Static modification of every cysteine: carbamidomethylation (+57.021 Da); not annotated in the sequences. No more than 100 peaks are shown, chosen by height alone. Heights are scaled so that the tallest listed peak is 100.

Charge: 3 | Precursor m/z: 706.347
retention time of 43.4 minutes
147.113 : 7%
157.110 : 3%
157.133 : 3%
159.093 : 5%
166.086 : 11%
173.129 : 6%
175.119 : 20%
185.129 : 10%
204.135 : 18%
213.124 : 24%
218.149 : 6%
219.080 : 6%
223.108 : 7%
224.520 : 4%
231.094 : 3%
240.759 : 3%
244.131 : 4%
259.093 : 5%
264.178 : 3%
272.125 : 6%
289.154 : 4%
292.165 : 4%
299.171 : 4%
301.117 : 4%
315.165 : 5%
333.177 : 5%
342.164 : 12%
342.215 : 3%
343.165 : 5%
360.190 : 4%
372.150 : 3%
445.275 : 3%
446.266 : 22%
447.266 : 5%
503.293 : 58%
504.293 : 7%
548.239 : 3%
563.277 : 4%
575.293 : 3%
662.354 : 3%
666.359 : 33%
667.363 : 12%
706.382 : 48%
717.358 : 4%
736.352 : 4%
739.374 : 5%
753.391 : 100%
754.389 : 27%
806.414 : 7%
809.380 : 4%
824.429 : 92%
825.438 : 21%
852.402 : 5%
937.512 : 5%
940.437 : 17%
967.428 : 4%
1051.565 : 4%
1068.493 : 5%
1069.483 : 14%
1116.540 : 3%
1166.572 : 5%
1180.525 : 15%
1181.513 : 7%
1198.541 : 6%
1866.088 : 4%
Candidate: YKDGVVM(ox)AADNLASYGSLAR - 0.90
Modified residues: oxidation on M7; Formula: C91H145N25O31S; Calculated mass: 2116.0259 Da; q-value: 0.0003; From protein: Proteasome subunit beta (SMACR_00313, A0A8S9A878); Protein positions: 48-67; Species: Sordaria macrospora; Measured neutral mass: 2116.019 Da; Order taken from the database: Y1-K2, D3-V5, S17-A19
Peak labels:
y1 +R 175.119
y4 +SLA 446.266
y5 +G 503.293
y6 +Y 666.359
y7 +S 753.391
y8 +A 824.429
y9 +L 937.512
y10 +N 1051.565
y11 +D 1166.572
b2 +YK 292.165
b5 +DGV 563.277
b6 +V 662.354
b7 +M(ox) 809.380
b11 1180.525
y1-H2O 157.110
y3-NH3 342.215
y7-NH3 736.352
y8-H2O 806.414
internal LA-CO 157.133
internal LA 185.129
internal M(ox)A 219.080
internal KD 244.131
internal DGV 272.125
internal NLA 299.171
internal AADN 372.150
y4 13C 447.266
y5 13C 504.293
y6 13C 667.363
y7 13C 754.389
y8 13C 825.438

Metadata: The biological material was derived from Sordaria macrospora. The study compares the proteomes of wild-type Sordaria macrospora sexual spores (ascospores) and vegetative mycelium to understand spore stress resistance. Three biological replicates per stage were analysed by label-free quantitative LC-MS after gel fractionation of each sample. Enzymatic digestion was performed using trypsin. Spectra from Q Exactive HF, fragmentation method HCD.